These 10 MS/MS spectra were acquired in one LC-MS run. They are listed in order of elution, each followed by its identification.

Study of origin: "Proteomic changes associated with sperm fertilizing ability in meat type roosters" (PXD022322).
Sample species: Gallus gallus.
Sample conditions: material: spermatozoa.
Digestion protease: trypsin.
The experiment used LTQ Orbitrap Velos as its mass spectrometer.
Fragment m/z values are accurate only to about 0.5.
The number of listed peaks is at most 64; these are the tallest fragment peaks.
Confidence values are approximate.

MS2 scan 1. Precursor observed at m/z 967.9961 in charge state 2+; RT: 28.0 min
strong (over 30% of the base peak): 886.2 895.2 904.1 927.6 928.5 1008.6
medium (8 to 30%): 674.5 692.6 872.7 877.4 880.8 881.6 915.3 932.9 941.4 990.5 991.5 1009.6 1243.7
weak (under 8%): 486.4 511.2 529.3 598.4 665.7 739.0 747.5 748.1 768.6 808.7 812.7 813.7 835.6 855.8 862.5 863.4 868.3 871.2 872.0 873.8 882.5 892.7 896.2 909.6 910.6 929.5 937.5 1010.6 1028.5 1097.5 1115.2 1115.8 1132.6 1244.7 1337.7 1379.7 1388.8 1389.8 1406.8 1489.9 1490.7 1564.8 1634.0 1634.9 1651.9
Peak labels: 529.3: y_5 | 598.4: b_6 | 674.5: y_6-18 | 692.6: y_6 | 747.5: y_13^2 | 812.7: b_8 | 886.2: b_17-18^2 | 895.2: b_17^2 | 909.6: b_9-18 | 910.6: b_9-17 | 927.6: b_9 | 928.5: b_9 M+1 | 990.5: y_9-18 | 991.5: y_9-18 M+1 | 1008.6: y_9 | 1009.6: y_9 M+1 | 1028.5: b_10 | 1115.8: b_11 | 1243.7: b_12 | 1244.7: b_12 M+1 | 1337.7: y_12 | 1388.8: b_13-18 | 1406.8: b_13 | 1489.9: b_14-18 | 1564.8: b_15 | 1634.0: b_16-18 | 1651.9: b_16
Possible sequences:
* VAGVDRLTDTSKYTGSHK: firm, 99%

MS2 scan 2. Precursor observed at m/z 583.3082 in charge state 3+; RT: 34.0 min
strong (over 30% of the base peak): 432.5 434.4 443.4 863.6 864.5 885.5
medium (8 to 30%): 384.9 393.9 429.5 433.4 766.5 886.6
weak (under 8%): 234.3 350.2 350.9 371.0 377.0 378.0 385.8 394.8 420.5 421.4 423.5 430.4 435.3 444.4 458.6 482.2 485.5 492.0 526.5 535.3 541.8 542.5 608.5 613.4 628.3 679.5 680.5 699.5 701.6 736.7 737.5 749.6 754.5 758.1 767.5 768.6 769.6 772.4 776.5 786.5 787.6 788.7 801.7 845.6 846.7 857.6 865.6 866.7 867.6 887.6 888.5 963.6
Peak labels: 384.9: b_6-18^2 | 393.9: b_6^2 | 432.5: y_8^2 | 434.4: b_7-18^2 | 443.4: b_7^2 | 492.0: b_8^2 | 679.5: y_6 | 680.5: y_6 M+1 | 699.5: b_5 | 701.6: b_12^2 | 736.7: y_13^2 | 758.1: b_13^2 | 766.5: y_7 | 767.5: y_7 M+1 | 768.6: b_6-18 | 769.6: b_6-18 M+1 | 786.5: b_6 | 787.6: b_6 M+1 | 863.6: y_8 | 864.5: y_8 M+1 | 867.6: b_7-18 | 885.5: b_7 | 886.6: b_7 M+1
Possible sequences:
* IYRHESVPSANFLSK: firm, 99%

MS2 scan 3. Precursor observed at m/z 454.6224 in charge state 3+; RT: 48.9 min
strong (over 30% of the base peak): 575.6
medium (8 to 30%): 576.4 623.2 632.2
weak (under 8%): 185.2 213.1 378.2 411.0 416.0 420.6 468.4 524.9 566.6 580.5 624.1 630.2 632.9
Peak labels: 185.2: a_2 | 213.1: b_2 | 411.0: y_6^2 | 468.4: y_7^2 | 524.9: y_8^2 | 575.6: y_9^2 | 623.2: y_10-18^2 or y_10-17^2 | 632.2: y_10^2
Possible sequences:
* VLTLDLYKKLR: firm, 99%

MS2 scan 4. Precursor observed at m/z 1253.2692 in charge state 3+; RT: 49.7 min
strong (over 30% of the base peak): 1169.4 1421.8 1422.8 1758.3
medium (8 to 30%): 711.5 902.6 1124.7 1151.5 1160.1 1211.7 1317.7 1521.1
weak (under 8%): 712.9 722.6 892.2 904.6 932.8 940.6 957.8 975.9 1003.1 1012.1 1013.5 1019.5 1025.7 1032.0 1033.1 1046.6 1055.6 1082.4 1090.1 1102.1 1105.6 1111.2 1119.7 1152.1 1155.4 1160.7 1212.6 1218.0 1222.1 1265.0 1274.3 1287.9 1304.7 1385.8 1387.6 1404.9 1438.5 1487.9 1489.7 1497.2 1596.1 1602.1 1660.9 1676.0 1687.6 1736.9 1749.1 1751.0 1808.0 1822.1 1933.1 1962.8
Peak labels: 711.5: y_14^2 | 902.6: b_18-18^2 | 940.6: y_9 | 1124.7: y_11 | 1160.1: b_23-18^2 | 1169.4: b_23^2 | 1211.7: y_12 | 1212.6: y_12 M+1 | 1274.3: b_25^2 | 1304.7: b_13 | 1317.7: b_26^2 | 1421.8: y_14 | 1422.8: y_14 M+1 | 1736.9: y_17 | 1758.3: b_35^2 | 1808.0: y_18
Possible sequences:
* SATEQSGTGIRSESETEAEASEVPISPSSSPTPQVPK: good, 90%

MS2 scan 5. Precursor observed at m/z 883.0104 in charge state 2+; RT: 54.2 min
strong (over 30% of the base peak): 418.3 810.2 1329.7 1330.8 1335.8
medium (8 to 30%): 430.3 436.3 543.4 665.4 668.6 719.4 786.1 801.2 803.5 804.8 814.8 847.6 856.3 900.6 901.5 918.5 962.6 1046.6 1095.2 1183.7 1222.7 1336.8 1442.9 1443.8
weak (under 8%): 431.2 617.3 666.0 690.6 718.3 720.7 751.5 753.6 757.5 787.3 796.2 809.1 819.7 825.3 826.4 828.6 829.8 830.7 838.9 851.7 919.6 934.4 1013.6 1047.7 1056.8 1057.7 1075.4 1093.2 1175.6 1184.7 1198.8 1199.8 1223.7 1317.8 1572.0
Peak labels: 418.3: b_4-18 | 430.3: y_4 | 431.2: y_4 M+1 | 436.3: b_4 | 543.4: y_5 | 665.4: y_11^2 | 668.6: b_11^2 | 690.6: y_6 | 719.4: b_6 | 786.1: y_13^2 | 803.5: y_7 | 810.2: b_14^2 | 814.8: y_14^2 | 847.6: b_7 | 900.6: y_8-18 | 918.5: y_8 | 919.6: y_8 M+1 | 962.6: b_8 | 1046.6: y_9 | 1057.7: b_9-18 | 1222.7: b_10 | 1223.7: b_10 M+1 | 1317.8: b_11-18 | 1329.7: y_11 | 1330.8: y_11 M+1 | 1335.8: b_11 | 1336.8: b_11 M+1 | 1442.9: y_12 | 1443.8: y_12 M+1
Possible sequences:
* HGKLPWKDLFLPSVK: firm, 99%

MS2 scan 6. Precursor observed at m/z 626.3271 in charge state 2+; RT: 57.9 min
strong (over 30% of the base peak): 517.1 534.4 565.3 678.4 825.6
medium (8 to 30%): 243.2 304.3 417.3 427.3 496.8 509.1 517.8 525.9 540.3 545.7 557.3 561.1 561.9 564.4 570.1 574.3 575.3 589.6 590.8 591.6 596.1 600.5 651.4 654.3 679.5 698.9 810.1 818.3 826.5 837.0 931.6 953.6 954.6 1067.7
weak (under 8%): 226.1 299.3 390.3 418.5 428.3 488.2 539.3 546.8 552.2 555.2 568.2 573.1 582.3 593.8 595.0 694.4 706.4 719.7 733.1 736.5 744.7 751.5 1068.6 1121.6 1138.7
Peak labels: 299.3: b_3 | 304.3: y_2 | 417.3: y_3 | 427.3: b_4 | 534.4: y_8^2 | 557.3: b_5-17 | 564.4: y_4 | 570.1: y_9^2 | 574.3: b_5 | 678.4: y_5 | 679.5: y_5 M+1 | 825.6: y_6 | 826.5: y_6 M+1 | 931.6: b_8-17 | 953.6: y_7 | 954.6: y_7 M+1 | 1067.7: y_8 | 1068.6: y_8 M+1 | 1121.6: y_9-17 | 1138.7: y_9
Possible sequences:
* LANQFNFIER: firm, 99%

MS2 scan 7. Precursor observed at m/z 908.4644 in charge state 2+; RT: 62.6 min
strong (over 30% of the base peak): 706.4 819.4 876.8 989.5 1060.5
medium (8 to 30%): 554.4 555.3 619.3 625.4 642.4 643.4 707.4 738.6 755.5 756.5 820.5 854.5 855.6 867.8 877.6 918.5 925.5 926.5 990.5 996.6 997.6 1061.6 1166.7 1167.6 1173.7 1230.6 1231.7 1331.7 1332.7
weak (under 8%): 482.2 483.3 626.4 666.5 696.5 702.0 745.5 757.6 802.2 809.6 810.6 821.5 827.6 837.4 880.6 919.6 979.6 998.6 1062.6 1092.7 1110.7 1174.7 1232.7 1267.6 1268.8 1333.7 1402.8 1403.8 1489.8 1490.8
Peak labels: 482.2: y_3 | 619.3: y_4 | 625.4: b_8-18 | 626.4: b_8-18 M+1 | 643.4: b_8 | 666.5: y_12^2 | 702.0: y_13^2 | 706.4: y_5 | 707.4: y_5 M+1 | 738.6: b_9-18 | 745.5: y_14^2 | 756.5: b_9 | 757.6: b_9 M+1 | 809.6: b_10-18 | 810.6: b_10-18 M+1 | 819.4: y_6 | 820.5: y_6 M+1 | 827.6: b_10 | 880.6: b_11-18 | 918.5: y_7 | 919.6: y_7 M+1 | 979.6: b_12-18 | 989.5: y_8 | 990.5: y_8 M+1 | 1060.5: y_9 | 1061.6: y_9 M+1 | 1092.7: b_13-18 | 1110.7: b_13 | 1173.7: y_10 | 1174.7: y_10 M+1 | 1230.6: y_11 | 1231.7: y_11 M+1 | 1331.7: y_12 | 1332.7: y_12 M+1 | 1402.8: y_13 | 1403.8: y_13 M+1 | 1489.8: y_14 | 1490.8: y_14 M+1
Possible sequences:
* AAALSATGLAAVLSHM[+15.9949]C[+57.0215]R: firm, 99%

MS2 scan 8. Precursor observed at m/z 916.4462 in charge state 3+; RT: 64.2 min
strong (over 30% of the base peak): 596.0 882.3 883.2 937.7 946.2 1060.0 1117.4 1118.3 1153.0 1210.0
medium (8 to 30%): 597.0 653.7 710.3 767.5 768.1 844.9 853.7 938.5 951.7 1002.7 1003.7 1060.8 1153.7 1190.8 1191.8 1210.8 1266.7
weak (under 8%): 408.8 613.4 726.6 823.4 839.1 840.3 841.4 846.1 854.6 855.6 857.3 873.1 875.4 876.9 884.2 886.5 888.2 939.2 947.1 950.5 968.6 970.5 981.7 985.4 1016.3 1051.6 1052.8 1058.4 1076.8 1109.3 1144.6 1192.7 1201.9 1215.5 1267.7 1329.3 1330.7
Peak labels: 408.8: y_7^2 | 596.0: y_10^2 | 653.7: y_11^2 | 710.3: y_12^2 | 767.5: y_13^2 | 840.3: b_8-17 | 841.4: b_8-17 M+1 | 853.7: y_15^2 | 857.3: b_8 | 882.3: y_16^2 | 946.2: y_17^2 | 985.4: b_9 | 1002.7: y_18^2 | 1060.0: y_19^2 | 1117.4: y_20^2 | 1153.0: y_21^2 | 1190.8: y_10 | 1191.8: y_10 M+1 | 1210.0: y_22^2
Possible sequences:
* TDLNADNLQGGDDLDPNYVLSSRVR: firm, 99%

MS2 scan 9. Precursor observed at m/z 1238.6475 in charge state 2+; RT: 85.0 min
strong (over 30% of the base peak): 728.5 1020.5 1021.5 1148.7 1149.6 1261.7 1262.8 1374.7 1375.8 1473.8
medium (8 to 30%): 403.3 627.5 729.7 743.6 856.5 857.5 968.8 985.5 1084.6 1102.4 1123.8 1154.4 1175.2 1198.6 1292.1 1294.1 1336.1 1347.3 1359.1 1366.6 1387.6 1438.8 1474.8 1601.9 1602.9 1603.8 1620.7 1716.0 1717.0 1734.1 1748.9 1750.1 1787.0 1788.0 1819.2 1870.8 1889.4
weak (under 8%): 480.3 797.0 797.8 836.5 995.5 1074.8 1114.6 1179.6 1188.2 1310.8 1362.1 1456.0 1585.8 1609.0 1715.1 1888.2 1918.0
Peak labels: 403.3: y_3 | 728.5: y_6 | 729.7: y_6 M+1 | 856.5: b_9-18 | 857.5: y_7 | 985.5: b_10-18 | 995.5: y_17^2 | 1020.5: y_8 | 1021.5: y_8 M+1 | 1074.8: a_11 | 1084.6: b_11-18 | 1102.4: b_20^2 or b_11 | 1114.6: y_20-18^2 | 1123.8: y_20^2 | 1148.7: y_9 | 1149.6: y_9 M+1 | 1188.2: y_21^2 | 1261.7: y_10 | 1262.8: y_10 M+1 | 1310.8: b_13-18 | 1374.7: y_11 | 1375.8: y_11 M+1 | 1438.8: b_14-18 | 1456.0: y_12-18 | 1473.8: y_12 | 1474.8: y_12 M+1 | 1585.8: y_13-17 | 1601.9: b_15-18 | 1602.9: y_13 or b_15-17 | 1716.0: y_14 | 1717.0: y_14 M+1 | 1748.9: b_16 | 1750.1: b_16 M+1 | 1787.0: y_15 | 1788.0: y_15 M+1 | 1888.2: y_16
Possible sequences:
* TEGAETTALEVILKYEPIDEVR: firm, 99%

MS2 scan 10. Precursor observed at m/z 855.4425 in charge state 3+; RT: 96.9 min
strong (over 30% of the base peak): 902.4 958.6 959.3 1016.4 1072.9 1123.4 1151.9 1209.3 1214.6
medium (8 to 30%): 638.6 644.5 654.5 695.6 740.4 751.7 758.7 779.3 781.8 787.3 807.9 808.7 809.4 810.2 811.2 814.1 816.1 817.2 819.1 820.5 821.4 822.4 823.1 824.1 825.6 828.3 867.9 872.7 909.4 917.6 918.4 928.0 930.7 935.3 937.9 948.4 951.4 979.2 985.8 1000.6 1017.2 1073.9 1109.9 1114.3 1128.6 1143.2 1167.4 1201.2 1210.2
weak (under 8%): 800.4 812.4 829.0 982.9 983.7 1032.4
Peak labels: 638.6: y_11^2 | 644.5: y_6 | 751.7: y_13^2 | 902.4: y_15^2 | 948.4: b_8 | 958.6: y_16^2 | 1000.6: y_9 or b_17-18^2 | 1016.4: y_17^2 | 1072.9: y_18^2 | 1109.9: b_19^2 | 1123.4: y_19^2 | 1128.6: y_10 | 1151.9: y_20^2 | 1209.3: y_21^2
Possible sequences:
* M[+15.9949]DGTLDIWDILFKQNNPSLSLK: firm, 99%